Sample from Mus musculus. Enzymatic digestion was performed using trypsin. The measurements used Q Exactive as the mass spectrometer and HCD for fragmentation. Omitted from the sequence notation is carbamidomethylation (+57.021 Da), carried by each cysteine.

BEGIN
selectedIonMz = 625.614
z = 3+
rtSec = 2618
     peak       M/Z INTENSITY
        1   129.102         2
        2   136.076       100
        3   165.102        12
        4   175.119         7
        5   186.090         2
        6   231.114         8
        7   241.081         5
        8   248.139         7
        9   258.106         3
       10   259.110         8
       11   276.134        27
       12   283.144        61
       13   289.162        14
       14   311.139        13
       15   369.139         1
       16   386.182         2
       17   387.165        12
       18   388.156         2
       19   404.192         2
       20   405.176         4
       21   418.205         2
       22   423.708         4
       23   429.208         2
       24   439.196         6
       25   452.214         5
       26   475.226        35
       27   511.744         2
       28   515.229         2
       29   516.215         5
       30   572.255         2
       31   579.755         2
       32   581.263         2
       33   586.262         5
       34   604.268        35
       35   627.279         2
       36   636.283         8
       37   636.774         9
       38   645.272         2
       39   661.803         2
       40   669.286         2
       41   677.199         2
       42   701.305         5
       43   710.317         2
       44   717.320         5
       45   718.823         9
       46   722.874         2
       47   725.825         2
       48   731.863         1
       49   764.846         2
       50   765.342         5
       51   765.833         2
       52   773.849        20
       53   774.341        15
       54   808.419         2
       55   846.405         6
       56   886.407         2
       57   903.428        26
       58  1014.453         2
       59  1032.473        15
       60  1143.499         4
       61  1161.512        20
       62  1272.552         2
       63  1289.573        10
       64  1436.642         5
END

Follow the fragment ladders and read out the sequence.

The precursor m/z of 625.614 at charge 3+ translates to a neutral mass of 1873.820 Da.

The y-ion series, read from the C-terminus, with a start of 19.018 (water plus a proton):
y1 175.119: +156.101 = R
y2 289.162: +114.043 = N
y3 418.205: +129.043 = E
y4 475.226: +57.021 = G
y5 604.268: +129.042 = E
y ion 846.405: +242.137 = a mass that would fit E + L/I, or K + N
y ion 903.428: +57.023 = G
y ion 1032.473: +129.045 = E
y ion 1161.512: +129.039 = E
y ion 1289.573: +128.061 = Q
y ion 1436.642: +147.069 = F
The gap from the last y ion to the whole peptide (MH+) is 438.19, which corresponds to an unresolved gap

In the b series, reading runs from the N-terminus and begins at a proton (1.007):
b2 311.139: +310.132 = a mass that would fit F + Y
b3 439.196: +128.057 = Q
b4 586.262: +147.066 = F

So far the sequence reads {310.132}QFQEEG{242.137}EGENR, with masses in place of the unread parts.

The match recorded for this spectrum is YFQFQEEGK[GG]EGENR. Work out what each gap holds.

The gap of 310.132 is YF, calculated 310.132.
The gap of 242.137 is K[GG], calculated 242.138.
Peptide mass: 1873.823 Da (calculated).

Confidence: 99%
Peak identities: 136.076 [imm Y], 283.144 [a(2)], 475.226 [y(4)], 604.268 [y(5)], 276.134 [int FQ], 903.428 [y(7)], 773.849 [y(12)-H2O²⁺], 1161.512 [y(9)], 1032.473 [y(8)], 774.341 [y(12)-NH3²⁺], 289.162 [y(2)], 311.139 [b(2)], 387.165 [int FQE-H2O], 1289.573 [y(10)], 718.823 [y(11)²⁺], 636.774 [y(10)-NH3²⁺], 636.283 [b(9)²⁺], 175.119 [y(1)], 248.139 [int FQ-CO], 439.196 [b(3)], 846.405 [y(6)], 1436.642 [y(11)], 586.262 [b(4)], 452.214 [y(7)²⁺], 423.708 [y(6)²⁺], 405.176 [int FQE], 1143.499 [y(9)-H2O], 258.106 [int QE], 404.192 [int QFQ], 1272.552 [y(10)-NH3], 418.205 [y(3)], 627.279 [b(9)-H2O²⁺], 572.255 [y(9)-H2O²⁺], 1014.453 [y(8)-H2O], 581.263 [y(9)²⁺], 710.317 [y(11)-NH3²⁺], 429.208 [int EGK[GG]], 886.407 [y(7)-NH3]